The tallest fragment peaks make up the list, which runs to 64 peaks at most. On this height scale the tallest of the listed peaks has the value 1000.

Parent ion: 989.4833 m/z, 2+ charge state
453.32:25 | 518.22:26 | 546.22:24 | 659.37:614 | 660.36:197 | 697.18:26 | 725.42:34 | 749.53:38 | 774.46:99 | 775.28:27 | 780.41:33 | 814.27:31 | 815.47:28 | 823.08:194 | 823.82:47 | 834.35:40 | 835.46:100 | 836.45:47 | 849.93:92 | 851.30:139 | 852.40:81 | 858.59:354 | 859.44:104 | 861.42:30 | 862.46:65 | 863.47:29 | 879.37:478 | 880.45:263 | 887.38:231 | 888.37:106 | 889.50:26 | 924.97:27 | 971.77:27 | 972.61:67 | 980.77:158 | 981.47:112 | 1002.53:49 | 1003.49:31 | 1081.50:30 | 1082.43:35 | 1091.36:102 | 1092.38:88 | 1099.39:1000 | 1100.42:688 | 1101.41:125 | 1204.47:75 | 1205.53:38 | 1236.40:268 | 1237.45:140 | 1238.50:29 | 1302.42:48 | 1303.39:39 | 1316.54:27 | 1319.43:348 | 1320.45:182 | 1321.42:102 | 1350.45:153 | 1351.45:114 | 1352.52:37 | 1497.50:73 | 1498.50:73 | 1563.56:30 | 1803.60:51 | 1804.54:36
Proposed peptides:
1) YVAFFNHPDIDGWQIR (prob. 0.99)
Precursor error: -0.6 ppm | Bonds covered: 11 of 15 | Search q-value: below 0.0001 | Protein: Cytochrome c oxidase subunit 5A, mitochondrial (BEMITA_LOCUS11841, A0A9P0F7X4) | Protein positions: 50-65
Marked peaks:
y5+: 659.37
y6+: 774.46
y7+: 887.38
y8+: 1002.53
y9+: 1099.39
y10+: 1236.40
y11+: 1350.45
y12+: 1497.50
y12++: 749.53
y13++: 823.08
y14++: 858.59
b7+: 879.37
b9+: 1091.36
b10+: 1204.47
b11+: 1319.43
b15+: 1803.60
y9-H2O+: 1081.50
y9-NH3+: 1082.43
b7-H2O+: 861.42
b7-NH3+: 862.46
b11-NH3+: 1302.42
a4+: 453.32
a7+: 851.30
y5+ isotope: 660.36
y6+ isotope: 775.28
b7-NH3+ isotope: 863.47
b7+ isotope: 880.45
y7+ isotope: 888.37
y8+ isotope: 1003.49
b9+ isotope: 1092.38
y9+ isotope: 1100.42
b10+ isotope: 1205.53
y10+ isotope: 1237.45
b11-NH3+ isotope: 1303.39
b11+ isotope: 1320.45
y11+ isotope: 1351.45
y12+ isotope: 1498.50
b15+ isotope: 1804.54

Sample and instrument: Sample source (organism): Bemisia tabaci. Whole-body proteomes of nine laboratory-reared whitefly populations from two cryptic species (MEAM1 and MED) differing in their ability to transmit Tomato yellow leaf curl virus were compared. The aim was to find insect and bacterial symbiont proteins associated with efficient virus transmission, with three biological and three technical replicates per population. The sample: material: whole adult insects; medium: cotton seedlings. Cleavage enzyme: trypsin. Analysis was carried out on LTQ Orbitrap Velos. Fragment m/z values are accurate only to about 0.5.